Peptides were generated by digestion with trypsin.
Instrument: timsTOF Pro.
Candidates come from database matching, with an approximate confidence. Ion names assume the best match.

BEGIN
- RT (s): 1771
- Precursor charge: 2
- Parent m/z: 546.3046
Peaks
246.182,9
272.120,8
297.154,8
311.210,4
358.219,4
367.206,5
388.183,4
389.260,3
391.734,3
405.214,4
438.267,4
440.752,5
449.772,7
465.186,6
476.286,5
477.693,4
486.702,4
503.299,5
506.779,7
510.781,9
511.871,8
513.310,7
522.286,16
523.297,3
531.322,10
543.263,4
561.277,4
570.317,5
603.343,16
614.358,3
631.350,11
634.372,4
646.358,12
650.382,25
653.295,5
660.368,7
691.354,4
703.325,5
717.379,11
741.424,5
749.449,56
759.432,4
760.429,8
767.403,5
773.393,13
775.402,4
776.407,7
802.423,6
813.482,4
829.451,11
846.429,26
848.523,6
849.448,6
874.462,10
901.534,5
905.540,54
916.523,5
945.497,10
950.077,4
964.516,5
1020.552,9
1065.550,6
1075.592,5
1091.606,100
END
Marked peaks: 246.182 y2, 522.286 y4, 650.382 y5, 749.449 y6, 848.523 y7, 905.540 y8, 1020.552 y9, 510.781 y9²⁺, 570.317 b6, 717.379 b7, 846.429 b8, 945.497 b9, 1091.606 parent, 272.120 int(DGV)
Interpretation: ADGVVKFEVK [secure, 99%]
Error: -7.0 ppm | Explained intensity: 54% | Bond coverage: 9 of 9 | Precursor neutral mass: 1090.595 Da | Order taken from the database: none